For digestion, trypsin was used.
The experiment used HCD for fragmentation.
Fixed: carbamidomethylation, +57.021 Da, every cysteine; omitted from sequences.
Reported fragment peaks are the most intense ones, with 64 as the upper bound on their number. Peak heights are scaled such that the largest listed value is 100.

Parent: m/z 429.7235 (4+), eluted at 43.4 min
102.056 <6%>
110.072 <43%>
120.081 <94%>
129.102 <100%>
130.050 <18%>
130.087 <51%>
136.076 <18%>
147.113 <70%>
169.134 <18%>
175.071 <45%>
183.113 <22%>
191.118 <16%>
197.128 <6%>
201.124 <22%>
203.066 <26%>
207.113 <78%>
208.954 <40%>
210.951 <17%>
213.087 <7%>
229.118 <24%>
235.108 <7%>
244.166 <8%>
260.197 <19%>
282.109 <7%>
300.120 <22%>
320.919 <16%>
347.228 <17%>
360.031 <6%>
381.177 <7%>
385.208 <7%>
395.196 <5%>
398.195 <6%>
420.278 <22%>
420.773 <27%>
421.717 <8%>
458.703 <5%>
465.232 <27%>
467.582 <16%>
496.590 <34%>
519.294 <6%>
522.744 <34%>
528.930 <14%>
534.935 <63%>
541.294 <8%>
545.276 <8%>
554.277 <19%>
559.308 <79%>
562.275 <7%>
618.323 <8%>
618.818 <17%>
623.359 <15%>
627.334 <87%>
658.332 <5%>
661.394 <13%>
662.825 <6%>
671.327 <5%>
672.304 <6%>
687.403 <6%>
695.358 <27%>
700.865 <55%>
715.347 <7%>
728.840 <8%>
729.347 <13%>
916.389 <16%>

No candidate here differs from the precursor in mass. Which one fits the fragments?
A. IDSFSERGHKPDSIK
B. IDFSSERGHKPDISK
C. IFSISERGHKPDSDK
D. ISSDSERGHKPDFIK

The answer is A.

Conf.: 99%
Fragment matches: 102.06 E immonium | 110.07 H immonium | 120.08 F immonium | 129.10 y_1-H2O | 130.09 y_1-NH3 | 147.11 y_1 | 175.07 int. DS-CO | 201.12 a_2 | 203.07 int. DS | 207.11 int. SF-CO | 213.09 int. PD | 229.12 b_2 | 235.11 int. SF | 260.20 y_2 | 282.11 int. PDS-H2O | 300.12 int. PDS | 347.23 y_3 | 467.58 y_12+++ | 496.59 y_13+++ | 519.29 y_9++ | 534.94 y_14+++ | 541.29 y_5-H2O | 559.31 y_5 | 618.32 y_11-H2O++ | 627.33 y_11++ | 687.40 y_6 | 700.87 y_12++ | 728.84 b_13++ | 729.35 b_13++ iso1